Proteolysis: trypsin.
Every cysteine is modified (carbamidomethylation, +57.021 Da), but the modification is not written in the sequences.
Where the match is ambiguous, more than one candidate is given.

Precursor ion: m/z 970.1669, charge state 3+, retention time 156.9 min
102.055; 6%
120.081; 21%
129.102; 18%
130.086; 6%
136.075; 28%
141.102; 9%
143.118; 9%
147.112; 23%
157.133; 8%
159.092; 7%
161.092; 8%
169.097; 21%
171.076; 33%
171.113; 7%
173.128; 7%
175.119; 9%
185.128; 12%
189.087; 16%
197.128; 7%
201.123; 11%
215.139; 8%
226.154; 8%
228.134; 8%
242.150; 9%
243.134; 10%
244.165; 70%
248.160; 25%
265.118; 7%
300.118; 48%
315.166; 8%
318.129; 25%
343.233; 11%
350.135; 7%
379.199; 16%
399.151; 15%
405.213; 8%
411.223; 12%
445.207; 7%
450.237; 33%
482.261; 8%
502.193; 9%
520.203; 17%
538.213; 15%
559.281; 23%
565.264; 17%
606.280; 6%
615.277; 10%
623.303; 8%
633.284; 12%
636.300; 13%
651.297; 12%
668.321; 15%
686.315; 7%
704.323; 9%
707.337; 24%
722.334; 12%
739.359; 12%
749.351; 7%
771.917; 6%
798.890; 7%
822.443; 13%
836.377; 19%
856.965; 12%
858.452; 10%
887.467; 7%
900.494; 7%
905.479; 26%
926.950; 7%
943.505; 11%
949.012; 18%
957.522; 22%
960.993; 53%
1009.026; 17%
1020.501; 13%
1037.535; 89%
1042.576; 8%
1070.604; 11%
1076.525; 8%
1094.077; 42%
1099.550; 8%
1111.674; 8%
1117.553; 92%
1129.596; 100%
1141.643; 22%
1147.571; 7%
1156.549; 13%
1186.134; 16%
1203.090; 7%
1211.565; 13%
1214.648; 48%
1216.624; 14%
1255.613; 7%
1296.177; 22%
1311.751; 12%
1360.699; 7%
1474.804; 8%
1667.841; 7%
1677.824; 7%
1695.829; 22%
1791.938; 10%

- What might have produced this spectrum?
    STEYGIALGMIETRGLVPAIEAADAMTK (confident, 99%)

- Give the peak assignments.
  102.055 Imm-E | 129.102 y1-H2O+ | 130.086 y1-NH3+ | 136.075 Imm-Y | 141.102 int PA-CO | 143.118 int GI-CO | 147.112 y1+ | 157.133 int IA-CO | 161.092 a2+ | 169.097 int PA | 171.076 b2-H2O+ | 171.113 int GI | 185.128 int IA | 189.087 b2+ | 197.128 int VP | 215.139 int IE-CO | 242.150 int GIA | 243.134 int IE | 248.160 y2+ | 300.118 b3-H2O+ | 318.129 b3+ | 350.135 int EYG | 379.199 y3+ | 405.213 int YGIA | 411.223 int PAIE | 450.237 y4+ | 482.261 int PAIEA | 520.203 b5-H2O+ | 538.213 b5+ | 559.281 y11++ | 565.264 y5+ | 623.303 a6+ | 633.284 b6-H2O+ | 636.300 y6+ | 651.297 b6+ | 704.323 b7-H2O+ | 707.337 y7+ | 722.334 b7+ | 771.917 y15++ | 822.443 y16++ | 836.377 y8+ | 887.467 b17-H2O++ | 943.505 y18++ | 1009.026 y19++ | 1020.501 y10+ | 1037.535 y20++ | 1094.077 y21++ | 1099.550 y11-H2O+ | 1117.553 y11+ | 1129.596 y22++ | 1186.134 y23++ | 1214.648 y24++ | 1216.624 y12+ | 1296.177 y25++ | 1360.699 y26++ | 1791.938 b17+

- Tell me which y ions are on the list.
  y1, y2, y3, y4, y5, y6, y7, y8, y10, y11, y12, y15, y16, y18, y19, y20, y21, y22, y23, y24, y25 and y26.

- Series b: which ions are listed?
  b2, b3, b5, b6, b7 and b17.

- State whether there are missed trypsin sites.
  Missed cleavage count: 1; located after R14.